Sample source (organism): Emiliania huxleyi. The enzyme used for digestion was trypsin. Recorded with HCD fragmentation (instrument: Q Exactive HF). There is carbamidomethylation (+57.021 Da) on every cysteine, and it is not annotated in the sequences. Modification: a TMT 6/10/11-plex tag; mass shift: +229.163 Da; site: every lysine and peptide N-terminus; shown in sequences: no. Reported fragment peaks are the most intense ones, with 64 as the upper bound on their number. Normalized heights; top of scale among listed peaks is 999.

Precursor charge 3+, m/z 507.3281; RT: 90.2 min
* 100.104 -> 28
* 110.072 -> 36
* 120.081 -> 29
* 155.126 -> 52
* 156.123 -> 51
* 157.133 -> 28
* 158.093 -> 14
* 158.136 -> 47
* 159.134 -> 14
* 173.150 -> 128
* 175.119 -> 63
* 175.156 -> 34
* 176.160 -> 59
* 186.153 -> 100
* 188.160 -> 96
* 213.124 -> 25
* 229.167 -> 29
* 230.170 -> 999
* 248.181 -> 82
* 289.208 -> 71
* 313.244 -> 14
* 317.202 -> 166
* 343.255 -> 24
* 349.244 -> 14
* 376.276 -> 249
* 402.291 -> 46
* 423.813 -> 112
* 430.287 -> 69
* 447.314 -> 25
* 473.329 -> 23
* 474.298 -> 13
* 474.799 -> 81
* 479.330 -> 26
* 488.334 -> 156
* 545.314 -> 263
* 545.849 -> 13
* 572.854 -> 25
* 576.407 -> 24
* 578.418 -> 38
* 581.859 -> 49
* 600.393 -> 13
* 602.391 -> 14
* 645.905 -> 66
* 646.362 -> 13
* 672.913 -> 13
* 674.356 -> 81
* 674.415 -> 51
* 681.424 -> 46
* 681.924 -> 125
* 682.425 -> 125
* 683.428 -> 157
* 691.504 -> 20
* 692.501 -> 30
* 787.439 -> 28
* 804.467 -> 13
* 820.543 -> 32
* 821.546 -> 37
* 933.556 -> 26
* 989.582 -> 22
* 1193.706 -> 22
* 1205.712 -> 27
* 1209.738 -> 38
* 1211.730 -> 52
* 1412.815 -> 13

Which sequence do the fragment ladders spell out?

The precursor at m/z 507.3281, charge 3+, has a neutral mass of 1518.962 Da.

b ions read from the N-terminal end; the starting point is a proton (1.007):
b1 317.202: +316.195 = S with the terminal +229.16
b2 430.287: +113.085 = L/I
b3 545.314: +115.027 = D
b4 674.356: +129.042 = E
b5 787.439: +113.083 = L/I
Whole peptide (MH+, less water) minus the last b ion: 714.52 = a mass that would fit K(+229.16) + K(+229.16)

So far the sequence reads SLDEL[gap 714.52], with masses in place of the unread parts. Mass does not tell L from I, so L stands for either.

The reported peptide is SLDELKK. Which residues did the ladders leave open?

714.52 Da is K[+229.1629]K[+229.1629], whose residues add up to 714.516.
Calculated mass 1518.959 Da; observed 1518.962 Da.

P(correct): 98%
Fragment matches: 376.276 = y1, 423.813 = y3 2+, 488.334 = y4 2+, 545.849 = y5 2+, 602.391 = y6 2+, 317.202 = b1, 430.287 = b2, 545.314 = b3, 674.356 = b4, 787.439 = b5, 572.854 = b6 2+, 479.330 = y4-H2O 2+, 289.208 = a1, 402.291 = a2, 646.362 = a4, 600.393 = ELK internal, 230.170 = intact tag